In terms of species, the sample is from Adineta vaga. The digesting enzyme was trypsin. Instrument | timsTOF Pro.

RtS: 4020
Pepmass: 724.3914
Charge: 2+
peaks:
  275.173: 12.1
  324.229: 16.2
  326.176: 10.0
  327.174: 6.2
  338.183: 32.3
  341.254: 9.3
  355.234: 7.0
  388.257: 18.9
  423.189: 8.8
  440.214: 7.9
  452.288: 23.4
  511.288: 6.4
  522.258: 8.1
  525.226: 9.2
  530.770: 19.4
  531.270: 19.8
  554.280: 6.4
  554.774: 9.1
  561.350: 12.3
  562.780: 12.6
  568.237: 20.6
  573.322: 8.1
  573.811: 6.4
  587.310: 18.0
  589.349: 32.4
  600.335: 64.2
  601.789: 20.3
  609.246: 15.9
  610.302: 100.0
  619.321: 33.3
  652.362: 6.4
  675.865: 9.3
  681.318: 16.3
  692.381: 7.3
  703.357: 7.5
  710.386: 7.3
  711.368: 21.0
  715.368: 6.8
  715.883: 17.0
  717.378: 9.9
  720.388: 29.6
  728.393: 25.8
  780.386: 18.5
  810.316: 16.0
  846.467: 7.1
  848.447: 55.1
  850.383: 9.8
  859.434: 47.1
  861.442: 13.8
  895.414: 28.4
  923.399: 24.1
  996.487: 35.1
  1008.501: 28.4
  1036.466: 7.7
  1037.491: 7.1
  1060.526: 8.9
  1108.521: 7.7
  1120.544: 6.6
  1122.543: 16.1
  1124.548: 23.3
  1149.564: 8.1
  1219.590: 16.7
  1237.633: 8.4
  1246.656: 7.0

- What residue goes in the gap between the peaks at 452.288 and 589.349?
  Gap of 137.061 observed, consistent with residue mass 137.059 for histidine (H).

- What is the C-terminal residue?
  Lysine, written K.

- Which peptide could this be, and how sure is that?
  PLIQHMQPDLAGK
ID confidence: firm, 99%

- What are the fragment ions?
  {"275.173": "y3", "324.229": "b3", "355.234": "internal LIQ", "388.257": "y4", "452.288": "b4", "522.258": "b9-NH3++", "525.226": "internal QHMQ", "530.770": "b9++", "531.270": "b9++ iso1", "561.350": "a5", "562.780": "y10++", "587.310": "b10++", "589.349": "b5", "600.335": "y6", "619.321": "y11++", "675.865": "y12++", "703.357": "b6-NH3", "710.386": "y7-H2O", "711.368": "y7-NH3", "715.883": "precursor-NH3++", "720.388": "b6", "728.393": "y7", "848.447": "b7", "859.434": "y8", "996.487": "y9", "1060.526": "b9", "1124.548": "y10", "1237.633": "y11"}

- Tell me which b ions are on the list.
  b3, b4, b5, b6, b7, b9 and b10.

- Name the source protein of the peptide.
  Polyadenylate-binding protein (IZO911_LOCUS37954, A0A813X2Z9, Adineta steineri), residues 569 to 581 (not unique: other genes encoding it, 2).